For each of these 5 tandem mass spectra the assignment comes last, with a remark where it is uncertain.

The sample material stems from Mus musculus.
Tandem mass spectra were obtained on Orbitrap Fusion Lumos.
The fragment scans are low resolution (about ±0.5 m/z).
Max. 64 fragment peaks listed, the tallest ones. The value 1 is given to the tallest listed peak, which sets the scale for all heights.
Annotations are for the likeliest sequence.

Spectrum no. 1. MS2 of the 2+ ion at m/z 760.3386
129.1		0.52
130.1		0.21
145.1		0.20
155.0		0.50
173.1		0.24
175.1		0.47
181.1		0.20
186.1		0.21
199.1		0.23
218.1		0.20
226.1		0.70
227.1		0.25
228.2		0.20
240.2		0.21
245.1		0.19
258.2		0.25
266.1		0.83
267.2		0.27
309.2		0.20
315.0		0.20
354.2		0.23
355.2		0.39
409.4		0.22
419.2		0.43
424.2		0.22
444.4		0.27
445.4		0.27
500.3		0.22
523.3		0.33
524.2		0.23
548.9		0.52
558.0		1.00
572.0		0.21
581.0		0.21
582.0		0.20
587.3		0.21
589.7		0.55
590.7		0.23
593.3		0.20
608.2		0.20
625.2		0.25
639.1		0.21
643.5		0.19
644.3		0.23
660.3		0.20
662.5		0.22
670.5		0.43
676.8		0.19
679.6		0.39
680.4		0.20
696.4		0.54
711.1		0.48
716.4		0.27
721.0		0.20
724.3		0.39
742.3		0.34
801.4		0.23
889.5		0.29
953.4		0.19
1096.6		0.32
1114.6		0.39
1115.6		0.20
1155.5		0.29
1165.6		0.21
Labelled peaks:
| m/z | ion |
|---|---|
| 175.1 | y1 +R |
| 419.2 | y3 +PM(ox) |
| 639.1 | y10++ |
| 173.1 | b2 +AT |
| 587.3 | y5-H3PO4 |
| 724.3 | y6-H3PO4 |
| 953.4 | y8-H3PO4 |
| 155.0 | b2-H2O |
| 226.1 | b3-H2O |
| 145.1 | a2 |
| 711.1 | precursor-H3PO4++ |
Rank 1: ATAPQTQHVS(ph)PM(ox)R
Assignment confidence: 0.90
Not ruled out: ATAPQT(ph)QHVSPM(ox)R [0.10]
Precursor mass error: -1.6 ppm
Protein match: Elongation factor 1-delta (Eef1d, P57776)
Residues: 124-136
Order not shown by the fragments: A1-T2, P4-S10, P11-M12

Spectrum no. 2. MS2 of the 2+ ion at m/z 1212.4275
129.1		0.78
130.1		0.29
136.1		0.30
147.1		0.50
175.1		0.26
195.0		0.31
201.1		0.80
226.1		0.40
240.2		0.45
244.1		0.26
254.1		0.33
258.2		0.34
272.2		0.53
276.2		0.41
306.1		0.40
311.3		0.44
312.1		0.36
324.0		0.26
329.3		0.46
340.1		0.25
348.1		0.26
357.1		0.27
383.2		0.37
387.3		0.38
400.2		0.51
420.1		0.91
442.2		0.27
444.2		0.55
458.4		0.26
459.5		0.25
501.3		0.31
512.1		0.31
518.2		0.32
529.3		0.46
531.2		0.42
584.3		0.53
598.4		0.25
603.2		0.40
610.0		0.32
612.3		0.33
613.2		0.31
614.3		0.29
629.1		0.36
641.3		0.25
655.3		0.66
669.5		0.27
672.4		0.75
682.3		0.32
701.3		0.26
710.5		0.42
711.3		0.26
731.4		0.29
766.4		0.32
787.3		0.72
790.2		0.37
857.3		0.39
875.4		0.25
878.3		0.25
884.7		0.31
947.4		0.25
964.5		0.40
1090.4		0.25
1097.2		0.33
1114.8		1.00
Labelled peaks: no assignments
Rank 1: unknown

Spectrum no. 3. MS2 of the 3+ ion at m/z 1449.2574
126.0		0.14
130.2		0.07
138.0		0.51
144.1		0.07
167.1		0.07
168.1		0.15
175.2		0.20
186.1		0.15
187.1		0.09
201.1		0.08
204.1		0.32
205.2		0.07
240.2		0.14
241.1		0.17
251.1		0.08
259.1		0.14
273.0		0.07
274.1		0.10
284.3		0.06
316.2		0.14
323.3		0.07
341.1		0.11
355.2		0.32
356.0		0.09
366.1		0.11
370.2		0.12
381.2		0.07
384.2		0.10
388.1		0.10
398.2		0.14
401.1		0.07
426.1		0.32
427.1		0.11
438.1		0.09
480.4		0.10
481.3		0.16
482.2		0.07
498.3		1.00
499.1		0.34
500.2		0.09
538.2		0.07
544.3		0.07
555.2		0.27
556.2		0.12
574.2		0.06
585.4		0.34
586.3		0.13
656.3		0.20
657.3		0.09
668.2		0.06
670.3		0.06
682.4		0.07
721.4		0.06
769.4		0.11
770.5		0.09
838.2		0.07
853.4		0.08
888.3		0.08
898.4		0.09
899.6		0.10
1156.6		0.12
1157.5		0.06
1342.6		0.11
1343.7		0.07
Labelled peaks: no assignments
Rank 1: unassigned

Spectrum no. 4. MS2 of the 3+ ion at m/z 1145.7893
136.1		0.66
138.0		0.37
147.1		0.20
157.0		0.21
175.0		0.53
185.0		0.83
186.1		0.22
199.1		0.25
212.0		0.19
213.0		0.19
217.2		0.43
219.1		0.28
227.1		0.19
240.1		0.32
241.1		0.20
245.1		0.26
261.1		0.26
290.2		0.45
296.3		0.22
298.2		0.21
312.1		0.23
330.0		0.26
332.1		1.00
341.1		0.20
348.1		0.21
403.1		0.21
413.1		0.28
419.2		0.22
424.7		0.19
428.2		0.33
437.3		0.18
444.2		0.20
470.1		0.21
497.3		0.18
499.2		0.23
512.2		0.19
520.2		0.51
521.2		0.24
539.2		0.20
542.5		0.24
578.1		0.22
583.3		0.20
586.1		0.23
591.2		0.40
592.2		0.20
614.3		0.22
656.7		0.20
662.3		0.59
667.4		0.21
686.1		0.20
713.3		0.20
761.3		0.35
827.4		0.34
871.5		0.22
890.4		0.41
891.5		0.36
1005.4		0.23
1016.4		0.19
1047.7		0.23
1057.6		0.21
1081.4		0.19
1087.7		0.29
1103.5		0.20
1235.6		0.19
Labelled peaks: no assignments
Rank 1: unknown

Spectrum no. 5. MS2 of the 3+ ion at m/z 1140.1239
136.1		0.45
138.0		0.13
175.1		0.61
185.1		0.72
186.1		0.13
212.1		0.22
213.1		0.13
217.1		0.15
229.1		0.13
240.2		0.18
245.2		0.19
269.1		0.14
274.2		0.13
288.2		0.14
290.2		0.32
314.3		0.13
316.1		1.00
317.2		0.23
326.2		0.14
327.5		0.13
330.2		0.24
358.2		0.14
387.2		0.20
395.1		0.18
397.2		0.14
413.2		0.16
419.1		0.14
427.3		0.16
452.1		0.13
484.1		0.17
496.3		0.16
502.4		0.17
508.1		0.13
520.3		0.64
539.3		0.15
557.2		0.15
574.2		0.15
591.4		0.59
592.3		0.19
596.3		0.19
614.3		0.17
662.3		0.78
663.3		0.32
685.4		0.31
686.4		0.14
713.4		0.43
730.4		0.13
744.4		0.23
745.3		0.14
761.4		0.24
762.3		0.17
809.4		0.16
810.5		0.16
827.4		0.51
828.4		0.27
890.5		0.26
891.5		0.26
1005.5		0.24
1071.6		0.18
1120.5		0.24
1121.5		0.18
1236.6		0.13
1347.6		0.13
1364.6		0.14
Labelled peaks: no assignments
Rank 1: no confident match